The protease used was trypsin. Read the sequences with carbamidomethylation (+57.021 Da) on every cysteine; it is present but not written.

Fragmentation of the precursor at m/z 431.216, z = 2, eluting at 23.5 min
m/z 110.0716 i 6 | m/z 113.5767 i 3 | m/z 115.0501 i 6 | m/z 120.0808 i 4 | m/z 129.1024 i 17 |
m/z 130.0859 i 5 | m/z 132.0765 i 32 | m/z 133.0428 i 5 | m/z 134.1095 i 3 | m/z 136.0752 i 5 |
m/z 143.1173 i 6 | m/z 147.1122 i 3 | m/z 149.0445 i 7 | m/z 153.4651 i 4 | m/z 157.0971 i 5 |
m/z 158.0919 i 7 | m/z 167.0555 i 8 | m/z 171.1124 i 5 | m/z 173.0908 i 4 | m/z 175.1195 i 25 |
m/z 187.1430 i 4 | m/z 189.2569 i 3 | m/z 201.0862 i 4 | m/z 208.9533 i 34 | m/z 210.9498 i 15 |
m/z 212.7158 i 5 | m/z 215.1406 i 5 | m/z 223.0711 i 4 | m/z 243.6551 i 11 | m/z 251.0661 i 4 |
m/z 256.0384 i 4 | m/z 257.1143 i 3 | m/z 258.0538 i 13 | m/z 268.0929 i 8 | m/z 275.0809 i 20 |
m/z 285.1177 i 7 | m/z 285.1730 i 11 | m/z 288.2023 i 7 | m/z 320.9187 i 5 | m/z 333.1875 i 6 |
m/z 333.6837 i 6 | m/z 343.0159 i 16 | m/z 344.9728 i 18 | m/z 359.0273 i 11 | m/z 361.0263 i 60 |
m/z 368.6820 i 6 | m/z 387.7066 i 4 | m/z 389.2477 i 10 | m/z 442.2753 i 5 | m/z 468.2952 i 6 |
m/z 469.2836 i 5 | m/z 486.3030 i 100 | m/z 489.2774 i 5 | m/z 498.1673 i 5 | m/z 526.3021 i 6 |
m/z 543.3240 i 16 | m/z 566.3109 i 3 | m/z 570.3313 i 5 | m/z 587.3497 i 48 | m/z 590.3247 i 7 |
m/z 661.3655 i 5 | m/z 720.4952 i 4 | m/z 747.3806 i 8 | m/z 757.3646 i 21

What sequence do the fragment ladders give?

The precursor at m/z 431.216, charge 2+, has a neutral mass of 860.417 Da.

y ions in order from the C-terminus, measured from water plus a proton (19.018):
y1 175.1195: +156.1017 = R
y2 288.2023: +113.0828 = L/I
y3 389.2477: +101.0454 = T
y4 486.3030: +97.0553 = P
y5 587.3497: +101.0467 = T
y6 747.3806: +160.0309 = C(+57.02)
Difference between MH+ and the last y ion: 114.04 = N

matched_peptide = NCTPTLR; calculated_mass = 860.417 Da. The mass differences alone cannot distinguish L from I.

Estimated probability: 99%
Matched peaks: 133.0428 is imm(C(cam)) | 158.0919 is y1-17 | 175.1195 is y1 | 243.6551 is y4^2 | 258.0538 is b2-17 | 275.0809 is b2 | 285.1730 is y5-18^2 | 288.2023 is y2 | 389.2477 is y3 | 468.2952 is y4-18 | 486.3030 is y4 | 587.3497 is y5 | 747.3806 is y6